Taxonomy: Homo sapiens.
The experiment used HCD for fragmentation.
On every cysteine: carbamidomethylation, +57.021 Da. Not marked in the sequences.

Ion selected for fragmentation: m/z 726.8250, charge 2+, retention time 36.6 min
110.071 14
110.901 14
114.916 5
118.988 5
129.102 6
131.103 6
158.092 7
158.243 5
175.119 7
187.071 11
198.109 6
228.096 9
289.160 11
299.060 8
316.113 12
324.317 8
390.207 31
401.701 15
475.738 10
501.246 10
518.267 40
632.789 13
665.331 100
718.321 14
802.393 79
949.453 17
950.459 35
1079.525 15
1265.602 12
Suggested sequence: STGEEFHFQTGGR
Confidence in the match: confident
PTMs: none
Elemental formula: C62H89N19O22
Precursor mass error: -5.2 ppm
Matched intensity: 74%
Species: Homo sapiens
Order not shown by the fragments: S1-T2, G3-E5
Ions assigned: 175.119 = y1, 289.160 = y3, 390.207 = y4, 518.267 = y5, 665.331 = y6, 802.393 = y7, 401.701 = y7(2+), 949.453 = y8, 632.789 = y11(2+), 158.092 = y1-NH3, 501.246 = y5-NH3, 228.096 = b3-H2O, 718.321 = p-NH3(2+), 187.071 = int GE, 316.113 = int GEE, 110.071 = imm H